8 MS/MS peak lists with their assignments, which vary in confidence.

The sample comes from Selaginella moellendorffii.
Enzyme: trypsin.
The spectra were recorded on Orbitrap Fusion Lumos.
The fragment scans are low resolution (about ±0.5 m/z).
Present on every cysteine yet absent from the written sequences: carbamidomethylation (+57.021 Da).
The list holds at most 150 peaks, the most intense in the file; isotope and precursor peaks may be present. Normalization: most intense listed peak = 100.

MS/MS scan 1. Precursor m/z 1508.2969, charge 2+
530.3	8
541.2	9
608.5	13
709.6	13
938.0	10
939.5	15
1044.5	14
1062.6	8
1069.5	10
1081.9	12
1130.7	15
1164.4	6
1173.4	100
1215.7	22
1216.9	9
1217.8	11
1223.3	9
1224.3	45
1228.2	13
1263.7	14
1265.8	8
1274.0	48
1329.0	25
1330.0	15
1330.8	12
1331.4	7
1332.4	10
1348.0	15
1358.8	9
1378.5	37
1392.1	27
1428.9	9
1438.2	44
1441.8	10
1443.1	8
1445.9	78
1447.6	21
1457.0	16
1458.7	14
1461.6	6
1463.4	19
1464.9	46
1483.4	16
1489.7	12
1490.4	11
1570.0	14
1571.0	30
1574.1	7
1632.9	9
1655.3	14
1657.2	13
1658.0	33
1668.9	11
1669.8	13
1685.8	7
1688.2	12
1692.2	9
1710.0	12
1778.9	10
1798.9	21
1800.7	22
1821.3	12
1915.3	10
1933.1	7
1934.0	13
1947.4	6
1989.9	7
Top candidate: not identified

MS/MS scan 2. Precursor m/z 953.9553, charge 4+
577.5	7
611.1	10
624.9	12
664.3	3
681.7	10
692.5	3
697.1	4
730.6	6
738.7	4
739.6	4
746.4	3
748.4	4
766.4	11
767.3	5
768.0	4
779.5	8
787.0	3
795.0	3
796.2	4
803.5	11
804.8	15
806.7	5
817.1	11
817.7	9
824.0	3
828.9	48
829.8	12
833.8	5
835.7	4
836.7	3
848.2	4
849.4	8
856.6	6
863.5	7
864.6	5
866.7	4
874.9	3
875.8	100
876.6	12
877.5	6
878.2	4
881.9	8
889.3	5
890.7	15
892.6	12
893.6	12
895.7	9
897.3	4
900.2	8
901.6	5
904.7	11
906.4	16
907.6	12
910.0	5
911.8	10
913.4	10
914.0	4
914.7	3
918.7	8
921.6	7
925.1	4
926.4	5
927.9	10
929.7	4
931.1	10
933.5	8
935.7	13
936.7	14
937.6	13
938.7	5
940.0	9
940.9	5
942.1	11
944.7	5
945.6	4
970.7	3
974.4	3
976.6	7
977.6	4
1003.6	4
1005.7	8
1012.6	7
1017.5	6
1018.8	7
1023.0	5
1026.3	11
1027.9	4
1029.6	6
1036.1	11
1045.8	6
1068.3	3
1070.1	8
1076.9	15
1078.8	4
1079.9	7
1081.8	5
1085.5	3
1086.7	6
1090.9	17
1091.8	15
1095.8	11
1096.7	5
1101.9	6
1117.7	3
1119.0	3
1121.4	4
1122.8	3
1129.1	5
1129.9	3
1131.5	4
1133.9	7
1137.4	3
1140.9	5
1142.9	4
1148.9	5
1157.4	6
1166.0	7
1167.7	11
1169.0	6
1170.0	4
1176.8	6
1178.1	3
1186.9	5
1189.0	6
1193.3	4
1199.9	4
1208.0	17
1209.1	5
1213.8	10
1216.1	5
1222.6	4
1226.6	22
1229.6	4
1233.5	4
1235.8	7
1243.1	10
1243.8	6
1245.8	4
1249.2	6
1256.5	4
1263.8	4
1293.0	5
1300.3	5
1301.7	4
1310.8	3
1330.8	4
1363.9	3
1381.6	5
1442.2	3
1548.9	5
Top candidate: GANGIDRPSENHIDGVFDGVSAYNIHAILSDGESER isolated at M+1
Estimated probability: 70%
Could also be: GANGIDRPSENHIDGVFDGVSAYN[Deamidated]IHAILSDGESER 25%
Labelled peaks under the best match:
892.6 → y8
1090.9 → y20(2+)
1226.6 → y23(2+)
624.9 → b12(2+)
681.7 → b13(2+)
817.1 → b16(2+)
890.7 → b17(2+)
1026.3 → b20(2+)
936.7 → b27(3+)

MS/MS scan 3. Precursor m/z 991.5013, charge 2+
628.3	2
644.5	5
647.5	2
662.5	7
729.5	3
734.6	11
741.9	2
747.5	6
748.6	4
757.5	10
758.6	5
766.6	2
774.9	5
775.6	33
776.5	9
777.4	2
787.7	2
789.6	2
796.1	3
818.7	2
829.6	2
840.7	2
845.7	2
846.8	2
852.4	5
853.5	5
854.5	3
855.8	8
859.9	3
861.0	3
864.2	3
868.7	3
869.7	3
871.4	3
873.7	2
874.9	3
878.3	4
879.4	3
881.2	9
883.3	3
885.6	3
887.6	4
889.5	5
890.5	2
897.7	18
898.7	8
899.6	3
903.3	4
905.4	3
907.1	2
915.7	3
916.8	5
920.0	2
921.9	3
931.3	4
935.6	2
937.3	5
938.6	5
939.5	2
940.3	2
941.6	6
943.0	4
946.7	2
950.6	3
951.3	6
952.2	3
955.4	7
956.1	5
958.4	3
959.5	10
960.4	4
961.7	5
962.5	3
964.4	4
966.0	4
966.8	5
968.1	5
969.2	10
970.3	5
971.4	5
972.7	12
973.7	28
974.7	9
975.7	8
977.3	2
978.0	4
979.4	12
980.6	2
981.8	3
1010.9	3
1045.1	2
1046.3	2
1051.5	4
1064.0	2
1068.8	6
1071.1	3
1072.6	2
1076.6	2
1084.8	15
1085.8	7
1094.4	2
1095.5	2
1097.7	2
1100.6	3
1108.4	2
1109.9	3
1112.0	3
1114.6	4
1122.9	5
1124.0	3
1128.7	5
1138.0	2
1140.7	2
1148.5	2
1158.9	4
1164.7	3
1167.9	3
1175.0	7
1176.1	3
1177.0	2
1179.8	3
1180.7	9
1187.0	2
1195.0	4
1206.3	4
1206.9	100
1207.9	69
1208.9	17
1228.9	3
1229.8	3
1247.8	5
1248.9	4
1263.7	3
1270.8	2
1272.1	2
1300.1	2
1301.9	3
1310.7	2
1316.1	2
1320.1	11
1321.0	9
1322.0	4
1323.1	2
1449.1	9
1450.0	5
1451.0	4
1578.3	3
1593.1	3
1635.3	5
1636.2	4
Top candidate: GFAAGEEIPLVYSADASVGK isolated at M+1
Estimated probability: 90%
Could also be: none found
Labelled peaks:
647.5 → y7
734.6 → y8
897.7 → y9
1109.9 → y11
1206.9 → y12
1320.1 → y13
1449.1 → y14
662.5 → b7
775.6 → b8
1084.8 → b11
1247.8 → b12
1301.9 → y13-H2O
644.5 → b7-H2O
757.5 → b8-H2O
1229.8 → b12-H2O
758.6 → b8-H2O isotope
776.5 → b8 isotope
898.7 → y9 isotope
1085.8 → b11 isotope
1207.9 → y12 isotope
1248.9 → b12 isotope
1321.0 → y13 isotope
1450.0 → y14 isotope

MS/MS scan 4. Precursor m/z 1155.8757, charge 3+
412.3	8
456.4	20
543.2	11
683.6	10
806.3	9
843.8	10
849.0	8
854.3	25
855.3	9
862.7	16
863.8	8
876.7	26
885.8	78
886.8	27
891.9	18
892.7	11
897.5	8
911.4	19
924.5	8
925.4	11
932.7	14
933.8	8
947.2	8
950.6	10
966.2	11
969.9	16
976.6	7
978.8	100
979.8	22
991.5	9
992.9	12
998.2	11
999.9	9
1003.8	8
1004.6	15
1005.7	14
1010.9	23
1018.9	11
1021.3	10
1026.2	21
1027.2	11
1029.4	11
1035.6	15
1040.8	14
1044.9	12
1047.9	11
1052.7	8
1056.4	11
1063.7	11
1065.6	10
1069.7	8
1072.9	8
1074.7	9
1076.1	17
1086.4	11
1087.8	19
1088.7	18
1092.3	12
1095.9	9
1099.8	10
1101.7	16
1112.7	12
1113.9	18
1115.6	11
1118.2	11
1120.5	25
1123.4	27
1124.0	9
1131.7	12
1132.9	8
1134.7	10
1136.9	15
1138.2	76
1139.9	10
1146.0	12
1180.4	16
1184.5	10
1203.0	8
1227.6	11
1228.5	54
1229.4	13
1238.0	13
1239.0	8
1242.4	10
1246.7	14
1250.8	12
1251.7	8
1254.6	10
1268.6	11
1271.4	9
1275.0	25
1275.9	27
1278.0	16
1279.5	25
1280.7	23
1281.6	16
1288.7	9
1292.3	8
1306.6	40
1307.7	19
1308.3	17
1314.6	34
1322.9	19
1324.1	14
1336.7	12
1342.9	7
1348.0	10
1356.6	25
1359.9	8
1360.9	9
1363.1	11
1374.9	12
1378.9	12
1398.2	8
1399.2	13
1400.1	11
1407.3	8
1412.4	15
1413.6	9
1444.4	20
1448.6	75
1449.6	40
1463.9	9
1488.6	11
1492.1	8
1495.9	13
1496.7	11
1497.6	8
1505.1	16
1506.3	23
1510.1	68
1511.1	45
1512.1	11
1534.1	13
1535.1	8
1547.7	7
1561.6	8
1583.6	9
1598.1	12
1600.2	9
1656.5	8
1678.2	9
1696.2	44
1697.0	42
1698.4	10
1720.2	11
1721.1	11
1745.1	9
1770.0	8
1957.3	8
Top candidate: LGEGADVIVGVLDTGIWPESASFSDDGM[Oxidation]SSPPSR isolated at M+1
Estimated probability: 55%
Could also be: none found
Labelled peaks:
456.4 → y4
1770.0 → y17
885.8 → y17(2+)
978.8 → y18(2+)
1063.7 → y20(2+)
1278.0 → y24(2+)
1412.4 → y27(2+)
1583.6 → y31(2+)
1010.9 → b11
1124.0 → b12
1510.1 → b16
1696.2 → b17
1040.8 → b21(2+)
992.9 → b11-H2O
1492.1 → b16-H2O
1511.1 → b16 isotope
1697.0 → b17 isotope

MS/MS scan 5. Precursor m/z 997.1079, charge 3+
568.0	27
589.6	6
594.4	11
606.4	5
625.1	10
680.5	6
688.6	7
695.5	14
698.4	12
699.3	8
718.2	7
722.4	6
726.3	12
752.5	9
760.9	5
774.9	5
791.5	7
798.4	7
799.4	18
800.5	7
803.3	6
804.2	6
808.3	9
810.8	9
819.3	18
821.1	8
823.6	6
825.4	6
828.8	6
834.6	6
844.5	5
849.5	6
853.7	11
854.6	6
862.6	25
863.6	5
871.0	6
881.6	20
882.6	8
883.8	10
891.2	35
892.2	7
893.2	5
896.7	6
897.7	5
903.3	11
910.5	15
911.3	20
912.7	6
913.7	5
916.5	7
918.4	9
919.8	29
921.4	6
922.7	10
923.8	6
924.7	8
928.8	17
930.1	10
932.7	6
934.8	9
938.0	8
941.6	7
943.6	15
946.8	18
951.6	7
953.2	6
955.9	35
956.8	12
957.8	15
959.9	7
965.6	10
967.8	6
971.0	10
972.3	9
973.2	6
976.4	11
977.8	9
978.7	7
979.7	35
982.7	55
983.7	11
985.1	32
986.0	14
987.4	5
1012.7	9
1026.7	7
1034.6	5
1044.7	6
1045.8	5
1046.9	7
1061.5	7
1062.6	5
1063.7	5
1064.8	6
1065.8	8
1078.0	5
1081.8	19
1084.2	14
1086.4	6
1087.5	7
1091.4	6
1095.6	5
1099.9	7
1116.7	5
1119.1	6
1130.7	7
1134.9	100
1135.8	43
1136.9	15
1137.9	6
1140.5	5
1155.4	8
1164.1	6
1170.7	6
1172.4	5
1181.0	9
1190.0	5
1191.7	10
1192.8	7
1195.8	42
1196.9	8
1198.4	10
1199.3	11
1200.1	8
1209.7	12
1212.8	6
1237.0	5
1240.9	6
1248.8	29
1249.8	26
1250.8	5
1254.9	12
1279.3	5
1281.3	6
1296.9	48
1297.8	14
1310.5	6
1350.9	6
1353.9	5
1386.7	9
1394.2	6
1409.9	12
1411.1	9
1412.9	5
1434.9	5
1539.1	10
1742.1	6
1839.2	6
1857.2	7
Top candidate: no reliable match

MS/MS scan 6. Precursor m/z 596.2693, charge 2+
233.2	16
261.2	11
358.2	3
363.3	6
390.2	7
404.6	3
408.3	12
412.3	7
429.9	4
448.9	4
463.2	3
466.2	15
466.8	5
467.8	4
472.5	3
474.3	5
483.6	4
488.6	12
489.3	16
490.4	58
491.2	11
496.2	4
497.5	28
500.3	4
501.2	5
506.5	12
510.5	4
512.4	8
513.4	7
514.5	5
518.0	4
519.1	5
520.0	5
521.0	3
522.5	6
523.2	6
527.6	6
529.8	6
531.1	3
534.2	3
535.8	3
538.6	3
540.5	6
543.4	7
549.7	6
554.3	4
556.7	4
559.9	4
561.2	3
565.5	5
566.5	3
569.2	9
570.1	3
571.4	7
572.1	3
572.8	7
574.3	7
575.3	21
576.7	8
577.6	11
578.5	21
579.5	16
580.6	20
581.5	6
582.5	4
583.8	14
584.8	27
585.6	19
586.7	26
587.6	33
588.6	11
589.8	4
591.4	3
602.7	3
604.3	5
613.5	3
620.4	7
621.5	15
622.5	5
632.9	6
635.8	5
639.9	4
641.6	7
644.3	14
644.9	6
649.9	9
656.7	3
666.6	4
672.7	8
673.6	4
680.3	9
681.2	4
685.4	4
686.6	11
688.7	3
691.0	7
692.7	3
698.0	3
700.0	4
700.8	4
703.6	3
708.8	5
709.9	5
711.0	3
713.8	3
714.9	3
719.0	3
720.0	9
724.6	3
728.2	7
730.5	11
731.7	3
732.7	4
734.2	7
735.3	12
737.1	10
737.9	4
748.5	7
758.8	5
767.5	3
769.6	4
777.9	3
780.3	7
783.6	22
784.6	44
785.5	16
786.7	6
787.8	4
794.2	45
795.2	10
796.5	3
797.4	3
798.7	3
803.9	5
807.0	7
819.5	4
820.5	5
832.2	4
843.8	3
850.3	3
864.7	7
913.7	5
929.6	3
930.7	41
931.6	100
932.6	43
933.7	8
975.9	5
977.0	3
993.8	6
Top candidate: FLFYDEN[Deamidated]SR
Estimated probability: 95%
Could also be: none found
Labelled peaks:
506.5 → y4
621.5 → y5
784.6 → y6
931.6 → y7
261.2 → b2
408.3 → b3
686.6 → b5
930.7 → b7
489.3 → y4-NH3
233.2 → a2
587.6 → precursor-H2O(2+)
622.5 → y5 isotope
785.5 → y6 isotope
932.6 → y7 isotope

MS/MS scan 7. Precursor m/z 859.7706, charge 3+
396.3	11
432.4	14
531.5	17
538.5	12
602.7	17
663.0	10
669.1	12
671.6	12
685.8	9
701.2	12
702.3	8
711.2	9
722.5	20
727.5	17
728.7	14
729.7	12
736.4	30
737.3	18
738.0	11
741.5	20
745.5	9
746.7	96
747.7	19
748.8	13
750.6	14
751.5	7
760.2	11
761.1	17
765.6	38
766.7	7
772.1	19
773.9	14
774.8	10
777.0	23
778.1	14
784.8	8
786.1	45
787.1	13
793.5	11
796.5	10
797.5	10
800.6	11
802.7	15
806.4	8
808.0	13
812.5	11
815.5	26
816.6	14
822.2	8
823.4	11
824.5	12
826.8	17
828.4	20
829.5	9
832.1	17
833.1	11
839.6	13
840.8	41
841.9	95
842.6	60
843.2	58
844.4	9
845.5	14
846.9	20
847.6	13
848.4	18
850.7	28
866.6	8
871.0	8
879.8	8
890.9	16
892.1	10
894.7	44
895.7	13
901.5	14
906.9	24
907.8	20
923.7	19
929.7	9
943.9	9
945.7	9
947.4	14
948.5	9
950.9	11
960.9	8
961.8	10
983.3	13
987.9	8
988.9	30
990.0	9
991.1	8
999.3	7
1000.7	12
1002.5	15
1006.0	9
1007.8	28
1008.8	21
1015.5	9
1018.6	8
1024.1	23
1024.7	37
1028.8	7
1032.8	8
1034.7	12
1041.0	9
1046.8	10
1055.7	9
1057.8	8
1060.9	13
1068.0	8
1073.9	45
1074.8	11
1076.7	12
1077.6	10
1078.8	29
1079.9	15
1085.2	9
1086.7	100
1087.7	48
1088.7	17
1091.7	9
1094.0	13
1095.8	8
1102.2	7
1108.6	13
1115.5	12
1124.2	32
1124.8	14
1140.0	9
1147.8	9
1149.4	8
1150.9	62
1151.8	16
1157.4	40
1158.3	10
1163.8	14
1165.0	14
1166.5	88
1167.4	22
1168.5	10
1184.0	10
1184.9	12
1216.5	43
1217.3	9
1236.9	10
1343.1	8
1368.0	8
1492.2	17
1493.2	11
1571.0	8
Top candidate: M[Oxidation]VPPPEQAGYPGTSAALEYAVTALK
Estimated probability: 99%
Could also be: none found
Labelled peaks:
531.5 → y5
765.6 → y7
894.7 → y8
1007.8 → y9
1078.8 → y10
1236.9 → y12
746.7 → y15(2+)
828.4 → y16(2+)
1166.5 → y23(2+)
538.5 → b5
866.6 → b8
923.7 → b9
1086.7 → b10
671.6 → b13(2+)
750.6 → b15(2+)
1571.0 → b16
786.1 → b16(2+)
842.6 → b17(2+)
988.9 → b19(2+)
1073.9 → b21(2+)
1124.2 → b22(2+)
1216.5 → b24(2+)
1157.4 → y23-H2O(2+)
1150.9 → b23-H2O(2+)
766.7 → y7 isotope
895.7 → y8 isotope
1008.8 → y9 isotope
1079.9 → y10 isotope
1087.7 → b10 isotope

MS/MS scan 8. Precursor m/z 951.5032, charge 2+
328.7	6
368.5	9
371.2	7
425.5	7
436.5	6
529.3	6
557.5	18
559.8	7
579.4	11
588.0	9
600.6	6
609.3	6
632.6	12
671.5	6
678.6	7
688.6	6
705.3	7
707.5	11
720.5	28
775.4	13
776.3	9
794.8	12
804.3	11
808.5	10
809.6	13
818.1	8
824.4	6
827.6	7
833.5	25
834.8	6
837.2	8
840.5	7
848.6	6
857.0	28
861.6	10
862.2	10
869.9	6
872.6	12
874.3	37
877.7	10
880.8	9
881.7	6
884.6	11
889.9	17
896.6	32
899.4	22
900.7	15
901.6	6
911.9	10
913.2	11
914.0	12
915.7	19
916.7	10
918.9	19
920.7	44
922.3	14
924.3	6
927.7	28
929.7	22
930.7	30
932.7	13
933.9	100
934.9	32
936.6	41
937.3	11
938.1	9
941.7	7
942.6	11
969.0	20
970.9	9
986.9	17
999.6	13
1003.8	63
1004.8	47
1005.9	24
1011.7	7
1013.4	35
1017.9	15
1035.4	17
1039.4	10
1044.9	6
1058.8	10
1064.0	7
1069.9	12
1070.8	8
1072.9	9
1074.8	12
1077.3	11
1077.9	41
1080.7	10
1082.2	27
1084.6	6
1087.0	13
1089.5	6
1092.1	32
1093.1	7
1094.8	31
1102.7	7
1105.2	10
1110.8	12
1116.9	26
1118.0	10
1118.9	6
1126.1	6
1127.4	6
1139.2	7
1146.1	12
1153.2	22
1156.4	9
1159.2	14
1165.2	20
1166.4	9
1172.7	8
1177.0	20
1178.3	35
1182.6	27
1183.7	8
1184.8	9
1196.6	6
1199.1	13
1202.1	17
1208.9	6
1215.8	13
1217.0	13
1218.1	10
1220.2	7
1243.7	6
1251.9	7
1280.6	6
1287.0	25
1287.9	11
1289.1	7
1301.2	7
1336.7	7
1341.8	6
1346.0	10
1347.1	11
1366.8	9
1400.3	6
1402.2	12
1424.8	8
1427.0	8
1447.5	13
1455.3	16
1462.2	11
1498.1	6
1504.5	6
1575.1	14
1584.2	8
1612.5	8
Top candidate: NSEGN[Deamidated]IAVIGLLYDIGPR
Estimated probability: 20%
Could also be: N[Deamidated]SEGNIAVIGLLYDIGPR 10%
Labelled peaks under the best match:
557.5 → y5
720.5 → y6
833.5 → y7
1003.8 → y9
1116.9 → y10
1215.8 → y11
1287.0 → y12
1069.9 → b11
1182.6 → b12
1346.0 → b13
425.5 → y4-NH3
1498.1 → y14-NH3
371.2 → b4-NH3
942.6 → precursor-H2O(2+)
1004.8 → y9 isotope
1070.8 → b11 isotope
1118.0 → y10 isotope
1183.7 → b12 isotope
1287.9 → y12 isotope